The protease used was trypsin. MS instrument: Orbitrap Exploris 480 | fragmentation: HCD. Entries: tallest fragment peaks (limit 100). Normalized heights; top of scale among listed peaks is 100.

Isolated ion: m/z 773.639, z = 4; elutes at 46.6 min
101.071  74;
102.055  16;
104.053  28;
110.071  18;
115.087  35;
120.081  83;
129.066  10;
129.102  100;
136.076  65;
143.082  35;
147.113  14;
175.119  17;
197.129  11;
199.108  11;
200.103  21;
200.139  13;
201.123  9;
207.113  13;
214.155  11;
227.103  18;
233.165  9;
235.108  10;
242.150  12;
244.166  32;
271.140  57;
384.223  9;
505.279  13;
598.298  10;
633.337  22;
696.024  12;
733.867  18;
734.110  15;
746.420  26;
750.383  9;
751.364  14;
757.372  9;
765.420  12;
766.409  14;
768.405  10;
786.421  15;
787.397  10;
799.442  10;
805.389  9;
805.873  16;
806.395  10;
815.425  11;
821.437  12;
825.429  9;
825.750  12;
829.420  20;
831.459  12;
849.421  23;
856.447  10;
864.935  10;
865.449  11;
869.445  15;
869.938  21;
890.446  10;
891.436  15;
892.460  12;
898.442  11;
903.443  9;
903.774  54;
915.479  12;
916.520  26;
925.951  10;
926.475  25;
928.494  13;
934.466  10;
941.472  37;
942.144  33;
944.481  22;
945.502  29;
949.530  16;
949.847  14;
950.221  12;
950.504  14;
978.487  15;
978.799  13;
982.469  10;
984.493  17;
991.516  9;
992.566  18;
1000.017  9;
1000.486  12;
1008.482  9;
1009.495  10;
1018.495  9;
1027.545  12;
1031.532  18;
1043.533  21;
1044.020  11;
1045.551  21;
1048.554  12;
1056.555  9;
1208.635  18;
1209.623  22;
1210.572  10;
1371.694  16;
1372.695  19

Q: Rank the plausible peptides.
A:
#1 AAQIYAGRQDMANMAKYYEGLIQNFPK (confidence 0.99)

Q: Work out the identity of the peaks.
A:
- y1-H2O, 129.102
- F immonium, 120.081
- Q immonium, 101.071
- Y immonium, 136.076
- b3, 271.140
- a2, 115.087
- b2, 143.082
- y2, 244.166
- M immonium, 104.053
- y8, 916.520
- y6, 746.420
- y5, 633.337
- y9, 1045.551
- y11 13C, 1372.695
- y10, 1208.635
- E immonium, 102.055
- y11, 1371.694
- y1, 147.113
- y4, 505.279
- y9-H2O, 1027.545
- b8, 831.459
- y17-H2O++, 1000.486
- b26+++, 982.469
- y17++, 1009.495
- y20+++, 806.395
- b4, 384.223
- y23+++, 903.443